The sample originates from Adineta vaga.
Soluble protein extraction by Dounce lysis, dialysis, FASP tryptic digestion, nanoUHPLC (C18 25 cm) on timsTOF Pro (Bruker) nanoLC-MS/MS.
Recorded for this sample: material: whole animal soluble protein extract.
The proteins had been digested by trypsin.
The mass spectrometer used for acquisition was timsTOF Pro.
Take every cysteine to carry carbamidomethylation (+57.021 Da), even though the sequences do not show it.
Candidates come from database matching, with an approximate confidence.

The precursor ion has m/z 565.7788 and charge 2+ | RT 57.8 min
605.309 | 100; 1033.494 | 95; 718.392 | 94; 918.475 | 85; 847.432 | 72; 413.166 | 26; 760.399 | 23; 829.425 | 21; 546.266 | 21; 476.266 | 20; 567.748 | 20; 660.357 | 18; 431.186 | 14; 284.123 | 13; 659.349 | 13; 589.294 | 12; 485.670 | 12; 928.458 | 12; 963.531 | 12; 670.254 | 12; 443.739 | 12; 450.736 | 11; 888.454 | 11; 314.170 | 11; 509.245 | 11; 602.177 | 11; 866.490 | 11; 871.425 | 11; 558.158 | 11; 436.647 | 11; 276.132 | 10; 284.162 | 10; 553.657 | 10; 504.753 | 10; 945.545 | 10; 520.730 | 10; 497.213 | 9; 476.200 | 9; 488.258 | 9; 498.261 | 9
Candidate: PDAEIEAMVR (0.99)
Modified residues: none | Molecular formula: C47H79N13O17S | Calculated mass: 1129.5438 Da | Mass error: -0.6 ppm | Matched intensity: 61% | Cleavages seen: 6 of 9 | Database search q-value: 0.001 | Precursor neutral mass: 1129.543 Da
Assignments: 284.123: b3, 314.170: internal AEI, 413.166: b4, 450.736: y8-H2O²⁺, 476.266: y4, 605.309: y5, 718.392: y6, 829.425: y7-H2O, 847.432: y7, 918.475: y8, 1033.494: y9